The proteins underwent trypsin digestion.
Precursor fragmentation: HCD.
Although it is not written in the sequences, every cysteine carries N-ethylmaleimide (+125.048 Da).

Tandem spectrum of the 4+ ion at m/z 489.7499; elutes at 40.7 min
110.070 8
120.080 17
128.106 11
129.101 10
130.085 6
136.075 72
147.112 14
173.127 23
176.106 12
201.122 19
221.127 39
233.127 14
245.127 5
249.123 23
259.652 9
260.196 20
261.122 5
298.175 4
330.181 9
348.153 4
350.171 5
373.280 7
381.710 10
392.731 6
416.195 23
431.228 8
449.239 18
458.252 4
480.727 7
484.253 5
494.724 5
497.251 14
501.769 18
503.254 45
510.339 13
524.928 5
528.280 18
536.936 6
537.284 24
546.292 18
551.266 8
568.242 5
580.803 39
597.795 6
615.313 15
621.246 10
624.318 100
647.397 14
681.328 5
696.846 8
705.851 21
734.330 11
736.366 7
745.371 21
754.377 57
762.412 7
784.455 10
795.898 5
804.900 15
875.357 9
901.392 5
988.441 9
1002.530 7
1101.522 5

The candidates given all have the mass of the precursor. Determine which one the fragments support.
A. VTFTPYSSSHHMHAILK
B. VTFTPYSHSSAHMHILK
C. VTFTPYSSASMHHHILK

C, sequence VTFTPYSSASMHHHILK.

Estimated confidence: very high
Explained peaks: y11²⁺ = 624.32 | Imm-Y = 136.08 | y13²⁺ = 754.38 | y13³⁺ = 503.25 | y10²⁺ = 580.80 | int. TF-CO = 221.13 | y9²⁺ = 537.28 | a2 = 173.13 | int. TF = 249.12 | y13-H2O²⁺ = 745.37 | y12²⁺ = 705.85 | y2 = 260.20 | b2 = 201.12 | y8²⁺ = 501.77 | b5-H2O = 528.28 | b5 = 546.29 | b4 = 449.24 | Imm-F = 120.08 | y14²⁺ = 804.90 | y11-H2O²⁺ = 615.31 | y1 = 147.11 | y5 = 647.40 | int. PY-CO = 233.13 | y4 = 510.34 | y1-H2O = 129.10 | y6 = 784.46 | b3-H2O = 330.18 | b4-H2O = 431.23 | Imm-H = 110.07 | y12-H2O²⁺ = 696.85 | y3 = 373.28 | y8 = 1002.53 | y14³⁺ = 536.94 | y1-NH3 = 130.09 | y6²⁺ = 392.73 | int. PY = 261.12 | y14-H2O²⁺ = 795.90 | int. TFT = 350.17 | int. PYS = 348.15 | y7²⁺ = 458.25